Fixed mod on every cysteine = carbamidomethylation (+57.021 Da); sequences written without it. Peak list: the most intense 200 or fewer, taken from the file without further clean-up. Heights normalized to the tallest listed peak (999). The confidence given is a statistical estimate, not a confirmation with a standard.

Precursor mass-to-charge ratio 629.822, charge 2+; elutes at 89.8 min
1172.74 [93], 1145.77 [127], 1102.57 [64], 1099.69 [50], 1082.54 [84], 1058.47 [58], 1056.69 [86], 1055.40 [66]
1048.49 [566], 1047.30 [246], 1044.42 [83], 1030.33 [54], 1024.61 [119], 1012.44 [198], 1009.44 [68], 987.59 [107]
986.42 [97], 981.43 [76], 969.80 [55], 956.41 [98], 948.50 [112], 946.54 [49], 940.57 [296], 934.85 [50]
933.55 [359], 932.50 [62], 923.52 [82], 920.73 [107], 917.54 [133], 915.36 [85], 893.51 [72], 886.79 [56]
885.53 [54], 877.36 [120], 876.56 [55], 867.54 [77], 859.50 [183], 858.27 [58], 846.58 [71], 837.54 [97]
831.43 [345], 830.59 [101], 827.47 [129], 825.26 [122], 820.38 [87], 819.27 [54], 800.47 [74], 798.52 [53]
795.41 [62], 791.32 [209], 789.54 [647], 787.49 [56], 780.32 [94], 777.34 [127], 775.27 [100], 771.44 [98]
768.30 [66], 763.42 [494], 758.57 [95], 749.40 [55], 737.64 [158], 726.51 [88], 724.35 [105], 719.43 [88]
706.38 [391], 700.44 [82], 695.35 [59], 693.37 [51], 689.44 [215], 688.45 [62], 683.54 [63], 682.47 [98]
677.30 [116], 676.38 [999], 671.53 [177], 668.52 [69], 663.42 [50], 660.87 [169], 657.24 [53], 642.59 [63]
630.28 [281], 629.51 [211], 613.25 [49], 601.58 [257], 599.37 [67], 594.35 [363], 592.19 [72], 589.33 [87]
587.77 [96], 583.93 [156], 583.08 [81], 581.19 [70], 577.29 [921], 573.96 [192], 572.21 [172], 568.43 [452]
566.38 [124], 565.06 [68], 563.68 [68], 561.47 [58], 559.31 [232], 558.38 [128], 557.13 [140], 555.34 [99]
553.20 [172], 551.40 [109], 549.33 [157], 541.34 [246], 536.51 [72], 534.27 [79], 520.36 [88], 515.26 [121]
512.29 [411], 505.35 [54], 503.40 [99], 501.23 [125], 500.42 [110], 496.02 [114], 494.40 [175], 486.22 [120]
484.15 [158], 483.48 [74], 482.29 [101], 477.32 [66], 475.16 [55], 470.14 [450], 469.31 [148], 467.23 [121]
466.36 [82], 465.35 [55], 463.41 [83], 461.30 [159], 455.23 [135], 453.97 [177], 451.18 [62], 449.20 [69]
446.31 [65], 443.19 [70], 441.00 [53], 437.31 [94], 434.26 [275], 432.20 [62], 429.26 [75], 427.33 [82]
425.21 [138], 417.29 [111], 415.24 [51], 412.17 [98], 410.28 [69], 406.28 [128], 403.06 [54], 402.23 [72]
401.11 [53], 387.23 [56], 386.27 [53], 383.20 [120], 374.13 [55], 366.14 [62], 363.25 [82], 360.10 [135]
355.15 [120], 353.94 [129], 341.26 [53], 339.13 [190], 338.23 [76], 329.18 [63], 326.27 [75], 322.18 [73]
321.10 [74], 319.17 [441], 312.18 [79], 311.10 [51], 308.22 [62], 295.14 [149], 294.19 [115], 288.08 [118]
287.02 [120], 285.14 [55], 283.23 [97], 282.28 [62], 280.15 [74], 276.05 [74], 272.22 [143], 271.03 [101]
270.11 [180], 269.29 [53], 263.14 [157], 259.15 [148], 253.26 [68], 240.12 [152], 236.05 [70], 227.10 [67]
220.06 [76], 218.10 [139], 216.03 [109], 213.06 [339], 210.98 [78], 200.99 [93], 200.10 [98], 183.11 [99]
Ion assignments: a2 = 183.11 | b3-H2O = 308.22 | y3 = 319.17 | b3 = 326.27 | b4 = 383.20 | y4 = 434.26 | b5 = 470.14 | y5-H2O = 559.31 | y5 = 577.29 | y6 = 676.38 | y6 isotope = 677.30 | b7 = 682.47 | y7-H2O = 771.44 | y7 = 789.54 | y8-NH3 = 859.50 | y8 = 876.56 | y9 = 933.55 | b9 = 940.57 | y10 = 1048.49
Candidate: LPDGSLVE(me)DGSR
Match confidence: 0.90
Bond coverage: 8 of 11
Residues whose order the peaks leave open: L1-P2, G10-R12

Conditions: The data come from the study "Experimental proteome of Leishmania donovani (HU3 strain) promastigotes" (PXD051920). The sample derives from Leishmania donovani. Sample details: strain: HU3; material: promastigote cells; time: mid-logarithmic growth phase; medium: RPMI with 10% fetal bovine serum and hemin. Digestion enzyme: trypsin. Acquisition instrument: LTQ Orbitrap Velos. Expect fragment mass errors of up to 0.5 m/z.